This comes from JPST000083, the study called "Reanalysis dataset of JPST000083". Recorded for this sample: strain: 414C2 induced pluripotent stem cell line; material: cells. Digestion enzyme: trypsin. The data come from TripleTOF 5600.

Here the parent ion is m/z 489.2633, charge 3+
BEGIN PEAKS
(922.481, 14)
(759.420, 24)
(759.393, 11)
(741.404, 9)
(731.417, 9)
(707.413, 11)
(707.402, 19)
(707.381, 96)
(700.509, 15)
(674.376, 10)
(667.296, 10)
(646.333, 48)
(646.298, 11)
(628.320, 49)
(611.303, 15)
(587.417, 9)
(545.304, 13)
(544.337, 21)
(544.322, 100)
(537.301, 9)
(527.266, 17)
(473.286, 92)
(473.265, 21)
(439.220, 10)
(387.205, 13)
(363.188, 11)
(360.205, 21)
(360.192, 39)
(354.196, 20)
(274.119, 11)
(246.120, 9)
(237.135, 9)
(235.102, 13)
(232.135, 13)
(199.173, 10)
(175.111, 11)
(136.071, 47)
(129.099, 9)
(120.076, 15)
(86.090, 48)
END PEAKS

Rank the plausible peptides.
C(+57.02)LLTSAIYALQGR (prob. 0.99)

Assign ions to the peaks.
274.119 → b2+
354.196 → y6++
360.205 → y3+
387.205 → b3+
473.286 → y4+
544.322 → y5+
628.320 → b6-H2O+
646.333 → b6+
707.381 → y6+
731.417 → a7+
741.404 → b7-H2O+
759.420 → b7+
922.481 → b8+

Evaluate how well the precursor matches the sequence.
Calculated m/z: 489.2659; error: -5.3 ppm.

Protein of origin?
Superkiller complex protein 3 (SKIC3, Q6PGP7), residues 1162 to 1174.

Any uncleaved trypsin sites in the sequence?
No missed sites.

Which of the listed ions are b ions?
b2, b3, b6, b7 and b8.